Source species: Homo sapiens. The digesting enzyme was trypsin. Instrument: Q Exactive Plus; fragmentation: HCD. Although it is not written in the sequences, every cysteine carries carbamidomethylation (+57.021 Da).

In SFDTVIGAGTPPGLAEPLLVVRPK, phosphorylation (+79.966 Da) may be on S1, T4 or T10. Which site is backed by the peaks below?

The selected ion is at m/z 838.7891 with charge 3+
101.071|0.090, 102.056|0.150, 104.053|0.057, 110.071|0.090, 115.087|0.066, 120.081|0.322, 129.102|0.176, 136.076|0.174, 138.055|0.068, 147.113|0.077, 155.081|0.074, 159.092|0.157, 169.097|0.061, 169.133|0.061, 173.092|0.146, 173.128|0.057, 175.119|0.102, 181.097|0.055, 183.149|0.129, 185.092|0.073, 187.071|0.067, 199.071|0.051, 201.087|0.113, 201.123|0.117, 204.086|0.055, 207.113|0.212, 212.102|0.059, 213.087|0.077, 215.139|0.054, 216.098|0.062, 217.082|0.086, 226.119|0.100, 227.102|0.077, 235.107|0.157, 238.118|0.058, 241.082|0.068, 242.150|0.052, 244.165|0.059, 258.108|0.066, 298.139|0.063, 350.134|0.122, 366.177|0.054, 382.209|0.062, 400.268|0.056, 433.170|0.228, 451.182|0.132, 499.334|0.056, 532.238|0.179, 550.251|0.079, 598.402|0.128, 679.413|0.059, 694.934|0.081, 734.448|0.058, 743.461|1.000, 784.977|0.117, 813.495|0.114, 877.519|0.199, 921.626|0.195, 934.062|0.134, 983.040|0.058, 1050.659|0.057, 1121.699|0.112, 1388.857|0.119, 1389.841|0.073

T10 bears the modification, and the peptide is SFDTVIGAGT[+79.9663]PPGLAEPLLVVRPK. Ion evidence (b(4) at 451.182, b(5) at 550.251 and y(19)(2+) at 983.040) fits T10, not T4. The observation of b(2) at 235.107, b(3) at 350.134 and b(4) at 451.182 is consistent with T10 and inconsistent with S1.

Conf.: 99%
Identified fragments: 147.113: y(1) | 244.165: y(2) | 400.268: y(3) | 499.334: y(4) | 598.402: y(5) | 921.626: y(8) | 1050.659: y(9) | 1121.699: y(10) | 1388.857: y(13) | 694.934: y(13)(2+) | 743.461: y(14)(2+) | 983.040: y(19)(2+) | 235.107: b(2) | 350.134: b(3) | 451.182: b(4) | 550.251: b(5) | 129.102: y(1)-H2O | 734.448: y(14)-H2O(2+) | 784.977: y(15)-H3PO4(2+) | 813.495: y(16)-H3PO4(2+) | 877.519: y(18)-H3PO4(2+) | 934.062: y(19)-H3PO4(2+) | 433.170: b(4)-H2O | 532.238: b(5)-H2O | 207.113: a(2) | 155.081: PG internal | 173.092: AE-CO internal | 173.128: TV-CO internal | 199.071: DT-H2O internal | 201.087: AE internal | 201.123: TV internal | 217.082: DT internal | 227.102: EP internal | 242.150: IGA internal | 298.139: AEP internal | 102.056: imm E | 120.081: imm F